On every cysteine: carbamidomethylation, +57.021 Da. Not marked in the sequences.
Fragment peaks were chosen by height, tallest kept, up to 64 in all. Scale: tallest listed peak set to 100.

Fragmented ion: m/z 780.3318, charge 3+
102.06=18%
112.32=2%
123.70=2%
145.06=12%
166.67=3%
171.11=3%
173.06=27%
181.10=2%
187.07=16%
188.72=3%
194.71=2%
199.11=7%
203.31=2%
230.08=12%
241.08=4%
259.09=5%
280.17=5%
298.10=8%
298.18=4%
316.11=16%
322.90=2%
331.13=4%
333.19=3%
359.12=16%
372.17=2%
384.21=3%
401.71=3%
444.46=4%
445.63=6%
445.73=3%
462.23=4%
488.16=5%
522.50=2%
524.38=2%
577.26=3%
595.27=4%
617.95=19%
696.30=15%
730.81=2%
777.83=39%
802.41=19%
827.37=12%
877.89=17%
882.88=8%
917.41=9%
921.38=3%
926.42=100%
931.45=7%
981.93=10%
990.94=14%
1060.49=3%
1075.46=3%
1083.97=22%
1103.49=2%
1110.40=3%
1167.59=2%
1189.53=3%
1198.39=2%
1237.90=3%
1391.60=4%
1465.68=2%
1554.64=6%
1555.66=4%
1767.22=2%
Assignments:
| m/z | ion |
|---|---|
| 102.06 | immonium E |
| 145.06 | a1 |
| 171.11 | internal-PT-CO |
| 173.06 | b1 |
| 181.10 | internal-PT-H2O |
| 187.07 | internal-GE |
| 199.11 | internal-PT |
| 230.08 | b2 |
| 241.08 | internal-EE-H2O |
| 259.09 | internal-EE |
| 280.17 | internal-PTV-H2O |
| 298.10 | internal-GEE-H2O |
| 298.18 | internal-PTV |
| 316.11 | internal-GEE |
| 331.13 | a3 |
| 333.19 | y3 |
| 359.12 | b3 |
| 401.71 | y7²⁺ |
| 462.23 | y4 |
| 488.16 | b4 |
| 577.26 | y5 |
| 595.27 | y10²⁺ |
| 696.30 | y12²⁺ |
| 777.83 | y13²⁺ |
| 802.41 | y7 |
| 827.37 | y14²⁺ |
| 877.89 | y15²⁺ |
| 917.41 | y16-H2O²⁺ |
| 926.42 | y16²⁺ |
| 931.45 | y8 |
| 981.93 | y17-H2O²⁺ |
| 990.94 | y17²⁺ |
| 1060.49 | y9 |
| 1075.46 | y19-NH3²⁺ |
| 1083.97 | y19²⁺ |
| 1189.53 | y10 |
| 1391.60 | y12 |
Putative IDs:
  [Carbamyl]-EGEEPTVYSDEEEPKDESAR (near certain)
Modifications: carbamylation on the N-terminus | Monoisotopic mass: 2337.9721 Da | Mass error: +0.6 ppm | Cleavages seen: 15 of 19 | Source protein: Membrane-associated progesterone receptor component 1 (PGRMC1, O00264) | Location: 173-192 | Protein's organism: Homo sapiens | Order not shown by the fragments: S9-D10, P14-K15, S18-R20

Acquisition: organism=Homo sapiens. The proteins were cleaved with trypsin. Fragmentation technique: HCD.